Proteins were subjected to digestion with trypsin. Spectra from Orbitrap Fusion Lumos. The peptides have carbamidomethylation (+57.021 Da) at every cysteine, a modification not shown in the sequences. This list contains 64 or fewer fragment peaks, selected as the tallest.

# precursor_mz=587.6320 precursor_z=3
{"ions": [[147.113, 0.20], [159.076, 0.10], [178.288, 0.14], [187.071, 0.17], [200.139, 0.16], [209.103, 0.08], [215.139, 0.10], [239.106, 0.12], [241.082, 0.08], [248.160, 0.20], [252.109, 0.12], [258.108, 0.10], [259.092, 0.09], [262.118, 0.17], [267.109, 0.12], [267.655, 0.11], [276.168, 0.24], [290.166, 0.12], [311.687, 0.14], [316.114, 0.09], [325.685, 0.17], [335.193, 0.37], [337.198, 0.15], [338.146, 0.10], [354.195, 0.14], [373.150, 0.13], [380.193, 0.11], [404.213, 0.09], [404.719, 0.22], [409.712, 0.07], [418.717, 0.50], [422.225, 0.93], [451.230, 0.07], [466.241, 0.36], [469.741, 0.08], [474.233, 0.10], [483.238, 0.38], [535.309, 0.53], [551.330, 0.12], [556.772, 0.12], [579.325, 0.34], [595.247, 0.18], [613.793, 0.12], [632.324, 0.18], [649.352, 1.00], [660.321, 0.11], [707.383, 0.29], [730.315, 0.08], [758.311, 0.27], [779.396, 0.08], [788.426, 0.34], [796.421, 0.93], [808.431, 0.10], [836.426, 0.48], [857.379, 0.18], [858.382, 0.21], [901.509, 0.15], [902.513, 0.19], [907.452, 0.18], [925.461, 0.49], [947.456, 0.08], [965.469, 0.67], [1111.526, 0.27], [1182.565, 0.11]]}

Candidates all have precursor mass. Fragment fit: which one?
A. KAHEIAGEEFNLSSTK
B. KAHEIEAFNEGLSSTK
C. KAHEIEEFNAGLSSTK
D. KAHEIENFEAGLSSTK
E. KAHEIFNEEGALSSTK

Pick A, KAHEIAGEEFNLSSTK.

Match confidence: 0.99
Assignments:
* 147.113 = y1+ +K
* 248.160 = y2+ +T
* 335.193 = y3+ +S
* 422.225 = y4+ +S
* 535.309 = y5+ +L
* 649.352 = y6+ +N
* 796.421 = y7+ +F
* 925.461 = y8+ +E
* 1111.526 = y10+ +GE
* 1182.565 = y11+ +A
* 200.139 = b2+ +KA
* 337.198 = b3+ +H
* 466.241 = b4+ +E
* 579.325 = b5+ +I
* 290.166 = b5++
* 325.685 = b6++ +A
* 707.383 = b7+ +G
* 354.195 = b7++
* 836.426 = b8+ +E
* 418.717 = b8++
* 965.469 = b9+ +E
* 483.238 = b9++
* 556.772 = b10++ +F
* 613.793 = b11++ +N
* 404.213 = y4-H2O+
* 632.324 = y6-NH3+
* 779.396 = y7-NH3+
* 907.452 = y8-H2O+
* 409.712 = b8-H2O++
* 947.456 = b9-H2O+
* 474.233 = b9-H2O++
* 551.330 = a5+
* 808.431 = a8+
* 159.076 = GE-CO internal
* 187.071 = GE internal
* 209.103 = AH internal
* 241.082 = EE-H2O internal
* 258.108 = AGE internal
* 259.092 = EE internal
* 262.118 = FN internal
* 267.109 = HE internal
* 316.114 = GEE internal
* 338.146 = AHE internal
* 380.193 = HEI internal
* 451.230 = AHEI internal
Probably co-isolated: NHLDDYVIGQEQAKK (3+), giving b2+ 252.109, b5+ 595.247, b6+ 758.311, y7+ 788.426, b7+ 857.379, y8+ 901.509